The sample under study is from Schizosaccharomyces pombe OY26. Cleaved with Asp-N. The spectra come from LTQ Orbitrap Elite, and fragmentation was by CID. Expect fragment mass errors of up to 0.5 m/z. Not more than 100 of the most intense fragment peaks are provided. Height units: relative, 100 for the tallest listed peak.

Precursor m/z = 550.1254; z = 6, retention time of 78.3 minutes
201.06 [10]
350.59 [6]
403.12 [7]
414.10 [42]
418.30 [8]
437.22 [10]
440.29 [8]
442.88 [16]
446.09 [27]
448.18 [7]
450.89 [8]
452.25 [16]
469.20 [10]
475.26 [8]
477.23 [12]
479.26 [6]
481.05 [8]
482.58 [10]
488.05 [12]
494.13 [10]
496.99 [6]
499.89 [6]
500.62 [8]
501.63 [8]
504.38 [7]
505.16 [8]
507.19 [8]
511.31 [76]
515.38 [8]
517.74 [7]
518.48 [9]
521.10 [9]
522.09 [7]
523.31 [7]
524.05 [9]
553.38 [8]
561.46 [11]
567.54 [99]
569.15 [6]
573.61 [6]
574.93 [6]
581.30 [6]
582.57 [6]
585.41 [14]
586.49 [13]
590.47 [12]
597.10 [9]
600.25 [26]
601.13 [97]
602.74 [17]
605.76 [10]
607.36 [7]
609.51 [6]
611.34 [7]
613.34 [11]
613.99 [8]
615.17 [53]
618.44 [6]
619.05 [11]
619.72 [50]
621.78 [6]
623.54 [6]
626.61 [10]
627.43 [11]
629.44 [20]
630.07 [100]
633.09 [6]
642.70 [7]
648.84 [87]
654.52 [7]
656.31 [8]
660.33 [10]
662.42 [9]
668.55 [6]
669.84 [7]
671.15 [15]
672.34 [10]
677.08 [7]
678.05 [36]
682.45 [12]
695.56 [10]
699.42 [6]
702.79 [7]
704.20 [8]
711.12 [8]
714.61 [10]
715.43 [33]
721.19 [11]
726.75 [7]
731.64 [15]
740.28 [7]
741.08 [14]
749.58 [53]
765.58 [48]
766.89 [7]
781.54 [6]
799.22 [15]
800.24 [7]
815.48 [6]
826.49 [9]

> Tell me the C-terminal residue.
Alanine (A)

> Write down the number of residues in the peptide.
A total of 31 residues.

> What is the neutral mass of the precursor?
The expression (m/z − 1.00728) × 6 evaluates to 3294.709 Da.

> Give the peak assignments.
600.25 [y6+], 826.49 [y8+ +PE], 615.17 [y12++], 765.58 [y15++ +TSL], 567.54 [y17+++ +AV], 619.72 [y19+++ +GV], 749.58 [b13++]

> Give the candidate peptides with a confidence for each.
DKEGRKYIDFTSGVAVTSLGHAHPEVARLAA (99%)

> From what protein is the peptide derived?
Probable acetylornithine aminotransferase, mitochondrial (arg1, O74548), residues 68 to 98.

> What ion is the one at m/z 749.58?
m/z 749.58 represents b13++, namely the first 13 residues (DKEGRKYIDFTSG), charge 2+.

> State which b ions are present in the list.
b13.